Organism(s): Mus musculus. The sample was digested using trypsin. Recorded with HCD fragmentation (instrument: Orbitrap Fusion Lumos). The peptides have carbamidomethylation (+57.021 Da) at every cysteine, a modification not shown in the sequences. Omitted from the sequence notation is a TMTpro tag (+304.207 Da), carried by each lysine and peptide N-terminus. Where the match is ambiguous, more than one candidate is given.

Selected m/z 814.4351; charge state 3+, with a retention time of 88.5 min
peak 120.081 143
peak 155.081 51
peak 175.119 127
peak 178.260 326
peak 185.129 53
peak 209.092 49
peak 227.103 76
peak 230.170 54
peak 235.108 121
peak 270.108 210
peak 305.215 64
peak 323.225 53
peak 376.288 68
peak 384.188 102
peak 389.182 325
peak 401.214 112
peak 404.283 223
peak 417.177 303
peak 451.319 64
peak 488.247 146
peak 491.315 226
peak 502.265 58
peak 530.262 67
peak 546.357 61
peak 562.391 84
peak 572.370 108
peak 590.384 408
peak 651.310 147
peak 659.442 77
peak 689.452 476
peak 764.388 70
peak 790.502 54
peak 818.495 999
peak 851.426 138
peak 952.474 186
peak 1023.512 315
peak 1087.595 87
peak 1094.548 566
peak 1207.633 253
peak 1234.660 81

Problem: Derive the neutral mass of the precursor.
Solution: Take the m/z, subtract 1.00728, multiply what remains by 3, and you get 2440.283 Da.

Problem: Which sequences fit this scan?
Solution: VSVVEPGN[+0.9840]FIAATSLYSPER 95%

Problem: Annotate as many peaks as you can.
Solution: imm. F 120.081, internal PG 155.081, y1 175.119, internal IA 185.129, internal EP-H2O 209.092, internal EP 227.103, internal PGN[+0.9840] 270.108, whole tag 305.215, a1 376.288, y3-NH3 384.188, y3 401.214, b1 404.283, internal PGN[+0.9840]F 417.177, y4 488.247, b2 491.315, internal PGN[+0.9840]FI 530.262, a3 562.391, b3-H2O 572.370, b3 590.384, y5 651.310, b4 689.452, y6 764.388, a5 790.502, b5 818.495, y7 851.426, y8 952.474, y9 1023.512, b8 1087.595, y10 1094.548, y11 1207.633, b9 1234.660